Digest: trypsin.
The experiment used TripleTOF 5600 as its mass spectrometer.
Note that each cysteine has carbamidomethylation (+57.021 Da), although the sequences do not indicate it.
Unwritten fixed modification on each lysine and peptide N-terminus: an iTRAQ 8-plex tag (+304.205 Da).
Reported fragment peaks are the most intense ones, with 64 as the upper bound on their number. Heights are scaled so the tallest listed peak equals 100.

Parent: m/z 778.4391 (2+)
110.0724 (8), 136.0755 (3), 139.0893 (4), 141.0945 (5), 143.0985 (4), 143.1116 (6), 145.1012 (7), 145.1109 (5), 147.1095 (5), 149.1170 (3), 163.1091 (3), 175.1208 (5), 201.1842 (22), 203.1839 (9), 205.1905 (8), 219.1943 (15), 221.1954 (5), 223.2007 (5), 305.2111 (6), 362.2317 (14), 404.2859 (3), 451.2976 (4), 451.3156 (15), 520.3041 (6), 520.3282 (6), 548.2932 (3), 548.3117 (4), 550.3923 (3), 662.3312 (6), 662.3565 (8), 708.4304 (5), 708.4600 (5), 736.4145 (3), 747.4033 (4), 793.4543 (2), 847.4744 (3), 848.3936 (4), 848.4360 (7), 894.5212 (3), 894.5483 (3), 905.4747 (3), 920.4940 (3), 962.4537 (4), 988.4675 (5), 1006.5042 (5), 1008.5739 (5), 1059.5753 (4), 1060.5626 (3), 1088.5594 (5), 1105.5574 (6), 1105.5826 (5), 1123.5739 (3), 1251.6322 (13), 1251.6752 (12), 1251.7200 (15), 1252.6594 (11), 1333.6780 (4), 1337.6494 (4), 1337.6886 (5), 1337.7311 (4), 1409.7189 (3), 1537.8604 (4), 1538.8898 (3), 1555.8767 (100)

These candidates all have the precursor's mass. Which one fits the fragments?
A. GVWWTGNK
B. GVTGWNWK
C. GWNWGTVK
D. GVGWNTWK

Option: C; peptide: GWNWGTVK.

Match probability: 0.99
Identified fragments: whole tag at 305.2111, b1 at 362.2317, y1 at 451.3156, a2 at 520.3282, b2 at 548.3117, y2 at 550.3923, b3 at 662.3565, y4 at 708.4600, b4 at 848.4360, y5 at 894.5483, b5 at 905.4747, b6 at 1006.5042, y6 at 1008.5739, b7-NH3 at 1088.5594, b7 at 1105.5826, precursor at 1555.8767